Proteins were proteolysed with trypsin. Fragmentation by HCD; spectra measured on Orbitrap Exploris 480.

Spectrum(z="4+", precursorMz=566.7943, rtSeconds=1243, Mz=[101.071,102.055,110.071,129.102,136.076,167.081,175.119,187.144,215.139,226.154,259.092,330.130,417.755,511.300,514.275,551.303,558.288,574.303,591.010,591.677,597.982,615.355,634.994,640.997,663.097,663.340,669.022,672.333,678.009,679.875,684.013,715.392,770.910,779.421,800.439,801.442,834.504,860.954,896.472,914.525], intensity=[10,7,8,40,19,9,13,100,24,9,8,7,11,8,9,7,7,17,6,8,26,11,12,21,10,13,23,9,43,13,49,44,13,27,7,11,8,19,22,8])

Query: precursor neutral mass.
Using (m/z − 1.00728) × 4, the mass is 2263.148 Da.

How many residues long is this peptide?
Number of residues: 19.

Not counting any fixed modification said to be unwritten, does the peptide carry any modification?
Negative.

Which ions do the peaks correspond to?
175.119	y1
551.303	y9^2
615.355	y10^2
679.875	y11^2
715.392	y12^2
779.421	y13^2
860.954	y14^2
574.303	y14^3
896.472	y15^2
597.982	y15^3
640.997	y16^3
684.013	y17^3
215.139	b2
514.275	y4-NH3
770.910	y13-NH3^2
187.144	a2
259.092	internal EE
330.130	internal EEA
101.071	imm Q
102.055	imm E
136.076	imm Y

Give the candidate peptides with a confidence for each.
TLEEAYQAEKEAELKRAER
Estimated confidence: 0.99

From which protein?
Band 7 protein (Amuc_0578, B2UPD8), residues 273 to 291.

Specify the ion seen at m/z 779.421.
The peak at m/z 779.421 is assigned to y13^2, which represents the last 13 residues (QAEKEAELKRAER), charge 2+.

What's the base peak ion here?
It is a2 at m/z 187.144: the first 2 residues (TL), charge 1+, minus CO.